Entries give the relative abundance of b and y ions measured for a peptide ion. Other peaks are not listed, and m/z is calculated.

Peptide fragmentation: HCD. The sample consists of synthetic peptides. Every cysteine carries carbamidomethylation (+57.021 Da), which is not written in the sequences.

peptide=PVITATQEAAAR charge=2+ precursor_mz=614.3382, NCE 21
<175.119, 22> y1
<197.128, 100> b2
<310.213, 49> b3
<411.260, 23> b4
<482.297, 24> b5
<516.278, 23> y10++
<645.331, 23> y6
<746.379, 51> y7
<817.416, 45> y8
<918.464, 80> y9
<1031.548, 61> y10

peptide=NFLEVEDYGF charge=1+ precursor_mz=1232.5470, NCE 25
<223.108, 2> y2
<262.119, 26> b2
<375.203, 45> b3
<386.171, 7> y3
<501.198, 4> y4
<504.245, 100> b4
<603.314, 48> b5
<630.241, 9> y5
<729.309, 17> y6
<732.356, 25> b6
<847.383, 48> b7
<858.352, 8> y7
<971.436, 6> y8
<1010.447, 34> b8
<1067.468, 14> b9

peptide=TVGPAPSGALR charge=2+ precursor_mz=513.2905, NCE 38
<175.119, 33> y1
<201.123, 19> b2
<258.145, 8> b3
<300.677, 42> y6++
<336.195, 3> y7++
<384.722, 5> y8++
<413.233, 2> y9++
<416.262, 8> y4
<426.235, 3> b5
<503.294, 17> y5
<600.346, 100> y6
<667.341, 2> b8
<671.383, 25> y7
<768.436, 15> y8
<825.458, 73> y9

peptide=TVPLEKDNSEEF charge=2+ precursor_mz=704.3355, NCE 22
<166.086, 1> y1
<201.123, 8> b2
<295.129, 2> y2
<298.176, 1> b3
<411.260, 1> b4
<424.171, 1> y3
<511.203, 1> y4
<540.303, 1> b5
<604.278, 100> y10++
<621.796, 1> b11++
<625.246, 1> y5
<653.812, 1> y11++
<868.368, 1> y7
<897.468, 1> b8
<997.411, 1> y8
<1110.495, 1> y9
<1113.542, 1> b10
<1207.548, 10> y10
<1242.585, 1> b11

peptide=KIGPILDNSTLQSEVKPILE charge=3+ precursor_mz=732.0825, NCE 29
<148.060, 100> y1
<261.145, 49> y2
<471.281, 45> y4
<509.345, 8> b5
<599.376, 33> y5
<622.429, 12> b6
<698.445, 26> y6
<737.456, 14> b7
<827.487, 20> y7
<851.499, 13> b8
<914.519, 60> y8
<938.531, 16> b9
<967.552, 23> b18++
<1024.094, 10> b19++
<1039.578, 54> b10
<1042.578, 24> y9
<1152.662, 32> b11

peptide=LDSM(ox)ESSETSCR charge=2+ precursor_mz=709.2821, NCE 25
<175.119, 8> y1
<229.118, 19> b2
<316.150, 10> b3
<335.150, 9> y2
<422.182, 29> y3
<463.186, 11> b4
<523.229, 39> y4
<551.711, 18> y9++
<592.228, 17> b5
<595.227, 100> y10++
<652.272, 22> y5
<652.740, 11> y11++
<679.260, 10> b6
<739.304, 61> y6
<766.292, 3> b7
<826.336, 95> y7
<895.335, 6> b8
<955.379, 79> y8
<996.383, 5> b9
<1102.414, 11> y9
<1189.446, 23> y10
<1243.445, 2> b11
<1304.473, 13> y11

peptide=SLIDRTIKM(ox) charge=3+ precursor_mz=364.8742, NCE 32
<166.053, 100> y1
<201.123, 18> b2
<294.148, 19> y2
<332.694, 6> y5++
<390.208, 18> y6++
<446.750, 43> y7++
<503.292, 6> y8++
<664.381, 5> y5
<779.408, 20> y6
<892.492, 3> y7